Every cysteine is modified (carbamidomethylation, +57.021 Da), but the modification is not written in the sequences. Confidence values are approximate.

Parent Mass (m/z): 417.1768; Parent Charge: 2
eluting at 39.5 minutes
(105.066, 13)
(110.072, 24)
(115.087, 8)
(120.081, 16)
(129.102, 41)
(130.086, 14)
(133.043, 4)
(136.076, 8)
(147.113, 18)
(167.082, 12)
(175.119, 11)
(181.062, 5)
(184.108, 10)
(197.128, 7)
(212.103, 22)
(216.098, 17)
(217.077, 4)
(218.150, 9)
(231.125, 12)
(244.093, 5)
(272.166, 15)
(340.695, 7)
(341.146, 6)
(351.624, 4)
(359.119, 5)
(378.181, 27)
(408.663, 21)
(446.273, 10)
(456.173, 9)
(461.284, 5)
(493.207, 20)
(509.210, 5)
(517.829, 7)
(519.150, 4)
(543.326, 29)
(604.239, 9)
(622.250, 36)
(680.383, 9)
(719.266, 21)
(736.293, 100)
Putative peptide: PNEDCAK (prob. 99%)
Elemental formula: C32H52N10O14S; Monoisotopic mass: 832.3385 Da; Matched intensity: 65%; Cleavages seen: 6 of 6
Peak identities:
147.11: y1
218.15: y2
378.18: y3
493.21: y4
622.25: y5
736.29: y6
212.10: b2
341.15: b3
456.17: b4
129.10: y1-H2O
130.09: y1-NH3
604.24: y5-H2O
719.27: y6-NH3
184.11: a2
408.66: precursor-NH3++
216.10: internal-NE-CO
244.09: internal-NE
359.12: internal-NED
519.15: internal-NEDC
133.04: Imm-C(cam)

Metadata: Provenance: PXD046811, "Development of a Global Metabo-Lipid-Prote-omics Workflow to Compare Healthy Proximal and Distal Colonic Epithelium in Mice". Species of origin: Mus musculus. Experimental condition: genotype: wild type; health: healthy. enzyme=trypsin. MS/MS on Q Exactive HF-X, fragmentation by HCD.